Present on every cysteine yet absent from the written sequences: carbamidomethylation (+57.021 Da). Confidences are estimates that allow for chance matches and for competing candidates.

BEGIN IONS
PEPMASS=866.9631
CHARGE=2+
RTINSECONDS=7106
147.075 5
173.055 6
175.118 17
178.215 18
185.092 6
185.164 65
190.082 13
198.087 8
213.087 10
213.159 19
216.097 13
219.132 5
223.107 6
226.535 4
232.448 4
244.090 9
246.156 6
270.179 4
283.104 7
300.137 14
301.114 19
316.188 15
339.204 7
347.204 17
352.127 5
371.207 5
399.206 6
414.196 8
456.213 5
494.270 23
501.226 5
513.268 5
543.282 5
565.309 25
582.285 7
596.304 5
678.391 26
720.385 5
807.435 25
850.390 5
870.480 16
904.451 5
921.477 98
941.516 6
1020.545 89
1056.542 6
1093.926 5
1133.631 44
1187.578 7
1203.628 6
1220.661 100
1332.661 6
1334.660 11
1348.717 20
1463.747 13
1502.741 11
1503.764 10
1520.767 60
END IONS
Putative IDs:
- VIGN(deam)QSLVNELAFTAR - 98%
Mods: deamidation on N4; Error: -2.3 ppm; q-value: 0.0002; Protein: Delta(3,5)-Delta(2,4)-dienoyl-CoA isomerase, mitochondrial (ECH1, Q13011); Position in protein: 215-230; Protein's organism: Homo sapiens
Assignments:
175.12 → y1
246.16 → y2
347.20 → y3
494.27 → y4
565.31 → y5
678.39 → y6
807.44 → y7
921.48 → y8
1020.55 → y9
1133.63 → y10
1220.66 → y11
1348.72 → y12
1463.75 → y13
1520.77 → y14
213.16 → b2
270.18 → b3
513.27 → b5
904.45 → y8-NH3
1203.63 → y11-NH3
582.29 → b6-H2O
185.16 → a2
173.06 → int(GN(deam))
198.09 → int(QS-H2O)
216.10 → int(QS)
244.09 → int(N(deam)Q)
301.11 → int(GN(deam)Q)
414.20 → int(IGN(deam)Q)

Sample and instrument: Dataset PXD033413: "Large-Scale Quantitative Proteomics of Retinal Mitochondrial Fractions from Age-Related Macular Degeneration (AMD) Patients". The sample derives from Homo sapiens. Conditions of this sample: material: retinal pigment epithelium, organelle-enriched fraction; clinical group: early AMD (Minnesota Grading System stage 2). The proteins underwent trypsin digestion. Data were collected on Orbitrap Fusion Lumos.